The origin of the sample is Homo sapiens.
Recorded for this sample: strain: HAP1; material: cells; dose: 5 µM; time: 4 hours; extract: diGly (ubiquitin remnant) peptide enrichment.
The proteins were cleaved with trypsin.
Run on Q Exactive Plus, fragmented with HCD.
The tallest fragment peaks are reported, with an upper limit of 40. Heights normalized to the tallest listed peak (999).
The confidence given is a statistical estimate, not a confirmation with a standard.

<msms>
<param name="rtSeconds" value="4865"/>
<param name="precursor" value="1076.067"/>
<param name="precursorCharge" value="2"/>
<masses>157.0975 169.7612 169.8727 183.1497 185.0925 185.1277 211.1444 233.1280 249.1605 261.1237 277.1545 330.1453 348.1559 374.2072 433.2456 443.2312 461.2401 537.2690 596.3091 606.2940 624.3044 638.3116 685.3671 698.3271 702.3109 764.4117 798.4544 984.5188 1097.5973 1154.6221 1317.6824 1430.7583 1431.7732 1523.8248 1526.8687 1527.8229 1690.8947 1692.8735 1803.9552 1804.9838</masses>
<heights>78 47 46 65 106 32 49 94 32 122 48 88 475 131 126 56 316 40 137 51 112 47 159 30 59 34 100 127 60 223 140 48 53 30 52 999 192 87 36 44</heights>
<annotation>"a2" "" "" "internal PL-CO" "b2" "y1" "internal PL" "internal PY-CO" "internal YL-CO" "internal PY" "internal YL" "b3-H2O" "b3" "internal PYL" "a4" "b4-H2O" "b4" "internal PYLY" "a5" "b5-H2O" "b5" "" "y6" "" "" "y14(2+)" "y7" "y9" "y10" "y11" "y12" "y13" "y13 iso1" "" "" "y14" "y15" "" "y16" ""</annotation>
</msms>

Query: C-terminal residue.
Arginine (R).

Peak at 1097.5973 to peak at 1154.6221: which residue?
The peaks are 57.0248 apart, matching glycine (G) with residue mass 57.0215.

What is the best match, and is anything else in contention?
SPYLYPLYGLGELPQGFAR[+10.0083] - very high

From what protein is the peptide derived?
Rab GDP dissociation inhibitor alpha (GDI1, P31150), residues 222 to 240 (not unique: other genes encoding it, 1).

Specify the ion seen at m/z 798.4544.
Peak m/z 798.4544 -> y7: the last 7 residues (LPQGFAR), charge 1+.

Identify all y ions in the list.
y1, y6, y7, y9, y10, y11, y12, y13, y14, y15 and y16.

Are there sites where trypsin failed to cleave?
None were missed.